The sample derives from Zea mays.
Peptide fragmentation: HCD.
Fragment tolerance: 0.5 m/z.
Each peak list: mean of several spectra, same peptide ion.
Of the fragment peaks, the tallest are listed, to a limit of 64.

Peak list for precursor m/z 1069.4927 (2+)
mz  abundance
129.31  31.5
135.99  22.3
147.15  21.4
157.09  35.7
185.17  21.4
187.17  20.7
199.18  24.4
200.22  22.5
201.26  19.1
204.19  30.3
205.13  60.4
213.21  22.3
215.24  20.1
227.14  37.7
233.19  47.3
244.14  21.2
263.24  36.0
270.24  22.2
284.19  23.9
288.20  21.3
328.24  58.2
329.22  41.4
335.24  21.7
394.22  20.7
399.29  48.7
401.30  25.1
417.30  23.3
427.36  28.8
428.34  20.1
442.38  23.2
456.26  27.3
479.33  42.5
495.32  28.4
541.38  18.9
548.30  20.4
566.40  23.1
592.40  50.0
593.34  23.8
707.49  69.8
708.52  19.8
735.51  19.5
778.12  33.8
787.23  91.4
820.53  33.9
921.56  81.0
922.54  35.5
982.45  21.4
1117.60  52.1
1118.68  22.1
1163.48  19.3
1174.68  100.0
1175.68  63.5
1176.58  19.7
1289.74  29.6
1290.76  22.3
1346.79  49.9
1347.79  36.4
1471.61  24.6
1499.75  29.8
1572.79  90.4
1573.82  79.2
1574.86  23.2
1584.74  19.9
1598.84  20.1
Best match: TMFDAPEGN(deam)GPVTIDLGSMGK (99%)
Chemical formula: C91H144N22O33S2 | Calculated monoisotopic mass: 2136.9708 Da | Bonds covered: 15 of 20 | Order taken from the database: T1-M2, F3-D4, P6-E7, P11-V12, G17-S18
Fragment annotation: 1174.68 y12, 787.23 y16++, 1572.79 y16, 921.56 y9, 1573.82 y16 iso1, 707.49 y7, 1175.68 y12 iso1, 205.13 a2, 1117.60 y11, 592.40 y6, 1346.79 y14, 233.19 b2, 479.33 y5, 1347.79 y14 iso1, 922.54 y9 iso1, 820.53 y8, 204.19 y2, 1289.74 y13, 495.32 b4, 593.34 y6 iso1, 566.40 b5, 1290.76 y13 iso1, 1118.68 y11 iso1, 335.24 y3, 147.15 y1, 187.17 y2-NH3, 548.30 b5-H2O, 215.24 b2-H2O, 708.52 y7 iso1